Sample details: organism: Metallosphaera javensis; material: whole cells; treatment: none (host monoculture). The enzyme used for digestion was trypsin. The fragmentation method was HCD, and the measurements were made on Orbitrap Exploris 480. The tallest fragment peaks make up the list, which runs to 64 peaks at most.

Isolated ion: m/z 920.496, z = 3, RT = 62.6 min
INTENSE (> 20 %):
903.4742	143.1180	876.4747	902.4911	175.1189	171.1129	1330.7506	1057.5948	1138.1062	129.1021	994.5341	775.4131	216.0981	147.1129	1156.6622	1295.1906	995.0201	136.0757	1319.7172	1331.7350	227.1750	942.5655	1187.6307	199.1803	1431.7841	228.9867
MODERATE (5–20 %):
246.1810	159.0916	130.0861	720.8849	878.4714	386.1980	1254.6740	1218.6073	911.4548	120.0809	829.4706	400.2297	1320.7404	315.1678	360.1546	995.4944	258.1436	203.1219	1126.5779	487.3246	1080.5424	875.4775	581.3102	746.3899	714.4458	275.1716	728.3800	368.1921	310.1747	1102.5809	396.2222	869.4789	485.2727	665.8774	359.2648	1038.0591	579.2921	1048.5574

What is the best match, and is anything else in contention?
1. AVSQVAELRGDKWYVDLDNIQIVK (prob. 99%)

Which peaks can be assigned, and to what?
147.1129 y1; 246.1810 y2; 359.2648 y3; 487.3246 y4; 714.4458 y6; 829.4706 y7; 942.5655 y8; 1057.5948 y9; 1156.6622 y10; 1319.7172 y11; 903.4742 y15++; 1038.0591 y17++; 1102.5809 y18++; 1138.1062 y19++; 1187.6307 y20++; 1295.1906 y22++; 171.1129 b2; 258.1436 b3; 386.1980 b4; 485.2727 b5; 1126.5779 b11; 1254.6740 b12; 720.8849 b13++; 1080.5424 b19++; 129.1021 y1-H2O; 130.0861 y1-NH3; 368.1921 b4-H2O; 994.5341 b10-NH3; 143.1180 a2; 216.0981 internal-SQ; 315.1678 internal-VSQ; 136.0757 imm. Y; 159.0916 imm. W

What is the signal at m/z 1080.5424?
m/z 1080.5424: b19++, the first 19 residues (AVSQVAELRGDKWYVDLDN), charge 2+.

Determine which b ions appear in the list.
b2, b3, b4, b5, b11, b12, b13 and b19.